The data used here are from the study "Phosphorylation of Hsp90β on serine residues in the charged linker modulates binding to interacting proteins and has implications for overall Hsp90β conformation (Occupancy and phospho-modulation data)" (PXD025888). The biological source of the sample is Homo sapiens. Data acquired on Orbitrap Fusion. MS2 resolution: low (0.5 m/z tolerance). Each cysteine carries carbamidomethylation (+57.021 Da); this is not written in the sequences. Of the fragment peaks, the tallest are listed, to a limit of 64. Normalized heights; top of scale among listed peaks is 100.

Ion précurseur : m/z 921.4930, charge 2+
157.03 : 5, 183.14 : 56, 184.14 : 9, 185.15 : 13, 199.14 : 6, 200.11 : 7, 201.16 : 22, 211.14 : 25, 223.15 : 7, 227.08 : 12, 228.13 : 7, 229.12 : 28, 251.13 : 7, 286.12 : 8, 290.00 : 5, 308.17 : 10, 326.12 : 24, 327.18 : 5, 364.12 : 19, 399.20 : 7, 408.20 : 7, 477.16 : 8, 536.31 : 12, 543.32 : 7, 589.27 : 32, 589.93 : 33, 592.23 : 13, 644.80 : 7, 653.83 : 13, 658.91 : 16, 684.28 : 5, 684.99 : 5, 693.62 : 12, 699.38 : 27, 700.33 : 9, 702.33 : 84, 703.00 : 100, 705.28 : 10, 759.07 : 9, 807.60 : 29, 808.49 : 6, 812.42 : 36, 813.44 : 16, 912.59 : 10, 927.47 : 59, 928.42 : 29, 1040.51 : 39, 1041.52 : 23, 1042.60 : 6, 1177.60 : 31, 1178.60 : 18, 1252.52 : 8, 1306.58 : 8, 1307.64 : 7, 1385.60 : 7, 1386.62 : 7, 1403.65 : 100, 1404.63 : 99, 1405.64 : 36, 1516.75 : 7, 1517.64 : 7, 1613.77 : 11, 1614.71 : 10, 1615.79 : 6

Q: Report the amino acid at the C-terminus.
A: Arginine (R)

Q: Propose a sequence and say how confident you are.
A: EVPIPEHIDIYHLTR[+10.0083]
ID confidence: very high
Lower-ranked matches: none found

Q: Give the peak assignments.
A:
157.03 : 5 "?", 183.14 : 56 "?", 184.14 : 9 "?", 185.15 : 13 "y1", 199.14 : 6 "?", 200.11 : 7 "?", 201.16 : 22 "a2", 211.14 : 25 "b2-H2O", 223.15 : 7 "?", 227.08 : 12 "?", 228.13 : 7 "?", 229.12 : 28 "b2", 251.13 : 7 "?", 286.12 : 8 "y2", 290.00 : 5 "?", 308.17 : 10 "b3-H2O", 326.12 : 24 "b3", 327.18 : 5 "?", 364.12 : 19 "?", 399.20 : 7 "y3", 408.20 : 7 "?", 477.16 : 8 "?", 536.31 : 12 "y4 or b5", 543.32 : 7 "?", 589.27 : 32 "y9^2", 589.93 : 33 "?", 592.23 : 13 "?", 644.80 : 7 "?", 653.83 : 13 "y10^2 or b11^2", 658.91 : 16 "?", 684.28 : 5 "?", 684.99 : 5 "?", 693.62 : 12 "?", 699.38 : 27 "y5", 700.33 : 9 "y5 iso1", 702.33 : 84 "y11^2", 703.00 : 100 "?", 705.28 : 10 "?", 759.07 : 9 "y12^2", 807.60 : 29 "y13^2", 808.49 : 6 "?", 812.42 : 36 "y6", 813.44 : 16 "y6 iso1", 912.59 : 10 "p-H2O^2", 927.47 : 59 "y7", 928.42 : 29 "y7 iso1", 1040.51 : 39 "y8", 1041.52 : 23 "y8 iso1", 1042.60 : 6 "?", 1177.60 : 31 "y9", 1178.60 : 18 "y9 iso1", 1252.52 : 8 "?", 1306.58 : 8 "?", 1307.64 : 7 "?", 1385.60 : 7 "y11-H2O", 1386.62 : 7 "y11-NH3", 1403.65 : 100 "y11", 1404.63 : 99 "y11 iso1", 1405.64 : 36 "?", 1516.75 : 7 "y12", 1517.64 : 7 "y12 iso1", 1613.77 : 11 "y13", 1614.71 : 10 "y13 iso1", 1615.79 : 6 "?"

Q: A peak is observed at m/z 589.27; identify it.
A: The peak at m/z 589.27 is y9^2: the last 9 residues (HIDIYHLTR), charge 2+.

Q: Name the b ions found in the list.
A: b2 and b3.

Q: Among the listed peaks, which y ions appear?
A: y1, y2, y3, y5, y6, y7, y8, y9, y11, y12 and y13.

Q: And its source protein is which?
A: ATP-binding cassette sub-family F member 2 (ABCF2, Q9UG63), residues 135 to 149.